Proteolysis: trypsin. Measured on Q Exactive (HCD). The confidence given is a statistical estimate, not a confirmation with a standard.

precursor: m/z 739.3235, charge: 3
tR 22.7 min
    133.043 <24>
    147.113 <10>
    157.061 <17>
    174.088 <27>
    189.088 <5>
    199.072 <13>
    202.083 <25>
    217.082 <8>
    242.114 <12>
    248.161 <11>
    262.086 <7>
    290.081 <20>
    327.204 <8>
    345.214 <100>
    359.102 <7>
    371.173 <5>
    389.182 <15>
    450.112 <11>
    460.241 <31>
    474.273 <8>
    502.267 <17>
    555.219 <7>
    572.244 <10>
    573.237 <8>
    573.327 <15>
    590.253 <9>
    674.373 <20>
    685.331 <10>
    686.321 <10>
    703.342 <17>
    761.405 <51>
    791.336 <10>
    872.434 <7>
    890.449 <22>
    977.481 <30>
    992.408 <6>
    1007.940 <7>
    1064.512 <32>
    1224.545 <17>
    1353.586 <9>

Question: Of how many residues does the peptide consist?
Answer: The peptide is 20 residues long.

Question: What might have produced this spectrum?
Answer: NSPGSFIC[Carbamidomethyl]EC[Carbamidomethyl]SSESTLDPTK
Confidence: high, 99%

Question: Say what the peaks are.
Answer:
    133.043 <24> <imm(C(cam))>
    147.113 <10> <y1>
    157.061 <17> <n/a>
    174.088 <27> <a2>
    189.088 <5> <int ST>
    199.072 <13> <int SE-H2O>
    202.083 <25> <b2>
    217.082 <8> <int SE>
    242.114 <12> <int SPG>
    248.161 <11> <y2>
    262.086 <7> <int C[Carbamidomethyl]E-CO>
    290.081 <20> <int C[Carbamidomethyl]E>
    327.204 <8> <y3-H2O>
    345.214 <100> <y3>
    359.102 <7> <n/a>
    371.173 <5> <n/a>
    389.182 <15> <int PGSF>
    450.112 <11> <int C[Carbamidomethyl]EC[Carbamidomethyl]>
    460.241 <31> <y4>
    474.273 <8> <n/a>
    502.267 <17> <int PGSFI>
    555.219 <7> <n/a>
    572.244 <10> <b6-H2O>
    573.237 <8> <b6-NH3>
    573.327 <15> <y5>
    590.253 <9> <b6>
    674.373 <20> <y6>
    685.331 <10> <b7-H2O>
    686.321 <10> <b7-NH3>
    703.342 <17> <b7>
    761.405 <51> <y7>
    791.336 <10> <n/a>
    872.434 <7> <y8-H2O>
    890.449 <22> <y8>
    977.481 <30> <y9>
    992.408 <6> <b9>
    1007.940 <7> <y18²⁺>
    1064.512 <32> <y10>
    1224.545 <17> <y11>
    1353.586 <9> <y12>

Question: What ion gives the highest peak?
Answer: Ion y3 is the peak at m/z 345.214: the last 3 residues (PTK), charge 1+.